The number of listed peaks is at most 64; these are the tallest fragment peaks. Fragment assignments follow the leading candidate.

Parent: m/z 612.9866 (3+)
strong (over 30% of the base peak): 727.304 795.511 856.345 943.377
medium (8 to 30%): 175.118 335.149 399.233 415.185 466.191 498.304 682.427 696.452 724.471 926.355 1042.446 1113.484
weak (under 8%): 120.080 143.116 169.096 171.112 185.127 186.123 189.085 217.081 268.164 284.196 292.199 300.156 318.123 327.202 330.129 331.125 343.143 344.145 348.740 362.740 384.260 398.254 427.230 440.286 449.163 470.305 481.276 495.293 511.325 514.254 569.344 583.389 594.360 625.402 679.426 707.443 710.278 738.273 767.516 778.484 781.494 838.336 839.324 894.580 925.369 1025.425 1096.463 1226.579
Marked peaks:
m/z 175.12: y(1) +R
m/z 335.15: y(2) +C(cam)
m/z 466.19: y(3) +M
m/z 727.30: y(5) +NF
m/z 856.35: y(6) +E
m/z 943.38: y(7) +S
m/z 1042.45: y(8) +V
m/z 1113.48: y(9) +A
m/z 1226.58: y(10) +L
m/z 399.23: b(3) +VK(cam)N
m/z 498.30: b(4) +V
m/z 724.47: b(6) +LL
m/z 362.74: b(6)^2
m/z 795.51: b(7) +A
m/z 398.25: b(7)^2
m/z 894.58: b(8) +V
m/z 318.12: y(2)-NH3
m/z 449.16: y(3)-NH3
m/z 710.28: y(5)-NH3
m/z 838.34: y(6)-H2O
m/z 839.32: y(6)-NH3
m/z 925.37: y(7)-H2O
m/z 926.36: y(7)-NH3
m/z 1025.43: y(8)-NH3
m/z 1096.46: y(9)-NH3
m/z 268.16: b(2)-NH3
m/z 481.28: b(4)-NH3
m/z 594.36: b(5)-NH3
m/z 707.44: b(6)-NH3
m/z 778.48: b(7)-NH3
m/z 767.52: a(7)
m/z 143.12: internal AV-CO
m/z 171.11: internal AV
m/z 185.13: internal LA
m/z 189.09: internal SE-CO
m/z 217.08: internal SE
m/z 284.20: internal LAV
m/z 327.20: internal NVL
m/z 331.13: internal SEN
m/z 440.29: internal NVLL
m/z 120.08: F immonium
Likeliest peptide: VK(cam)NVLLAVSENFMC(cam)R
Assignment confidence: leaning, 65%
Alternative assignments: (cam)-VKNVLLAVSENFMC(cam)R, doubtful, 10%
The fragments leave the site open.
Precursor neutral mass: 1835.938 Da

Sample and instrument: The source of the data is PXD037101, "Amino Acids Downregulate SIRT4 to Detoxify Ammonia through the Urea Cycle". Derived from Mus musculus. Sample conditions: material: liver; extract: carbamyl-lysine peptide immunoenrichment. Cleaved with trypsin. Mass spectrometer: Orbitrap Fusion Lumos. Fragmentation method: HCD.